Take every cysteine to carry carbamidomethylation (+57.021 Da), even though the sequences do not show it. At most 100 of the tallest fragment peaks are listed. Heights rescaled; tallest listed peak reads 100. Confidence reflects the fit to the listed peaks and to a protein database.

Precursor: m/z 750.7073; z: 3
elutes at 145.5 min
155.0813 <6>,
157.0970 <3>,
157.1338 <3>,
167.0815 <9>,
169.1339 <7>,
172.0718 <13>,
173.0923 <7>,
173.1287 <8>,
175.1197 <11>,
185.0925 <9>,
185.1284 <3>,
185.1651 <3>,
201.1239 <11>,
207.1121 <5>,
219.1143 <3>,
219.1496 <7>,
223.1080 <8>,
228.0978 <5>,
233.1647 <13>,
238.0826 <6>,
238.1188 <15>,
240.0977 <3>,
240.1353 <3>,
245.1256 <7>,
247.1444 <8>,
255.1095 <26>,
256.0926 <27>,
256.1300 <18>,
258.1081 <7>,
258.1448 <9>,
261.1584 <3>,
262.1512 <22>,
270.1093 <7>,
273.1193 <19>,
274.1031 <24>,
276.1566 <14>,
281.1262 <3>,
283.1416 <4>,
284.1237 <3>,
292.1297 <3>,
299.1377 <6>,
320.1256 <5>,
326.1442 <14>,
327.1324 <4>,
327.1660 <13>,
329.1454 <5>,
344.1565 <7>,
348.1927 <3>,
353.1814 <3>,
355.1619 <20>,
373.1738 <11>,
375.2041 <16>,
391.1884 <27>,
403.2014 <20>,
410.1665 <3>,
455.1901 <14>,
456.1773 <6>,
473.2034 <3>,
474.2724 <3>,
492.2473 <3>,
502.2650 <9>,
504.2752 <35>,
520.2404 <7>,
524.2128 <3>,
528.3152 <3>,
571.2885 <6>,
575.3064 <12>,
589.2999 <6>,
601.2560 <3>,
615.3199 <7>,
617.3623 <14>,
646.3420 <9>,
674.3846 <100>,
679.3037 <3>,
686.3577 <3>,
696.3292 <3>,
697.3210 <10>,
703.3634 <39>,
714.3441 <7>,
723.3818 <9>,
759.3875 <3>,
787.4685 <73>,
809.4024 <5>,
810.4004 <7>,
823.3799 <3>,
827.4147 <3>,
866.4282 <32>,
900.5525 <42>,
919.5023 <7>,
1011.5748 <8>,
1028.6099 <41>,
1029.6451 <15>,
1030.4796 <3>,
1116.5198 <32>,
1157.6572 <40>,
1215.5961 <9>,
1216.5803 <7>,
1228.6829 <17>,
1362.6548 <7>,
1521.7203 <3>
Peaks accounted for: 238.1188 -> internal-PSA-H2O | 256.0926 -> b3-H2O | 256.1300 -> internal-PSA | 258.1448 -> y2-H2O | 274.1031 -> b3 | 276.1566 -> y2 | 292.1297 -> internal-YGA | 348.1927 -> internal-TVF | 355.1619 -> b4-H2O | 373.1738 -> b4 | 391.1884 -> y3 | 403.2014 -> internal-PSAF | 492.2473 -> a5 | 502.2650 -> internal-PSAFV | 504.2752 -> y4 | 520.2404 -> b5 | 575.3064 -> y5 | 589.2999 -> internal-PSAFVS | 615.3199 -> b6-H2O | 646.3420 -> y6 | 703.3634 -> y7 | 809.4024 -> y15 2+ | 866.4282 -> y8 | 1116.5198 -> y10 | 1215.5961 -> y11 | 1362.6548 -> y12
Leading candidate: GDTVFIPSAFVSYYGAALDEK (99%)
Modified residues: none | Molecular formula: C105H152N22O33 | Matched intensity: 34% | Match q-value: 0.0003 | From protein: GS catalytic domain-containing protein (GLNN, B8CGK1) | Neutral mass: 2249.100 Da | Order taken from the database: G1-T3, P7-A9, S12-Y13, E20-K21

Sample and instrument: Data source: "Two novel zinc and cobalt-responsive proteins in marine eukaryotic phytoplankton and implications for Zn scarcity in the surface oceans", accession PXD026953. The sample was digested using trypsin. Which instrument? Q Exactive.